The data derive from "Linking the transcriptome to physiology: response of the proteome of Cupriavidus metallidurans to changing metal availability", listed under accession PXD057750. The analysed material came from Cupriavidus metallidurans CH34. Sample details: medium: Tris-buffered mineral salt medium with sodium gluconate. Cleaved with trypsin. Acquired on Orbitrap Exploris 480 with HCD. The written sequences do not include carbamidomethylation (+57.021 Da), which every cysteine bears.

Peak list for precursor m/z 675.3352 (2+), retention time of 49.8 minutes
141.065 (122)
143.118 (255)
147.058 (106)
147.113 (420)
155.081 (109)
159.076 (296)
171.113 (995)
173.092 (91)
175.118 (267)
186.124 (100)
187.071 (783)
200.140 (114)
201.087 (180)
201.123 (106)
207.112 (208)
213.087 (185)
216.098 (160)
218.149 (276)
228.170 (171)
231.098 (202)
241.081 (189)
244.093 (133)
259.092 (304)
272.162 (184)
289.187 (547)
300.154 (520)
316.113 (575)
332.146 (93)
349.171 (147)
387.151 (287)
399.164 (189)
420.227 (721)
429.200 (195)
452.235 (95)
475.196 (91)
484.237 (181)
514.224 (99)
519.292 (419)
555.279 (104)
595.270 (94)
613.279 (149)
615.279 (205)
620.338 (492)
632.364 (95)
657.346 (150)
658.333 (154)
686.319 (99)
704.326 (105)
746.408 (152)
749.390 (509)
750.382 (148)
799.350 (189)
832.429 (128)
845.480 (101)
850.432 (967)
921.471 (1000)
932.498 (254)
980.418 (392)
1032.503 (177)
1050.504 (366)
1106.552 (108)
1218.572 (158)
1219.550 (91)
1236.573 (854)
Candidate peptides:
#1 IGEEATETVMAAK 99%
Calculated mass: 1348.6544 Da
Intensity explained: 74%
Bonds covered: 12 of 12
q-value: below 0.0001
Protein: Phosphoribosyl-ATP pyrophosphatase (hisE, Q1LIB4)
Location: 49-61
Taxon: Cupriavidus metallidurans
Peak labels: 921.471 -> y9, 171.113 -> b2, 850.432 -> y8, 1236.573 -> y12, 187.071 -> int GE, 420.227 -> y4, 316.113 -> int GEE, 289.187 -> y3, 300.154 -> b3, 749.390 -> y7, 620.338 -> y6, 147.113 -> y1, 519.292 -> y5, 1050.504 -> y10, 259.092 -> int EE, 159.076 -> int GE-CO, 387.151 -> int GEEA, 218.149 -> y2, 143.118 -> a2, 231.098 -> int TE, 429.200 -> b4, 241.081 -> int EE-H2O, 213.087 -> int TE-H2O, 272.162 -> a3, 201.087 -> int EA, 1032.503 -> y10-H2O, 1218.572 -> y12-H2O, 832.429 -> y8-H2O, 200.140 -> y2-H2O, 155.081 -> int AT-H2O, 201.123 -> y2-NH3, 452.235 -> y9-H2O^2+, 332.146 -> int TET, 1219.550 -> y12-NH3, 173.092 -> int AT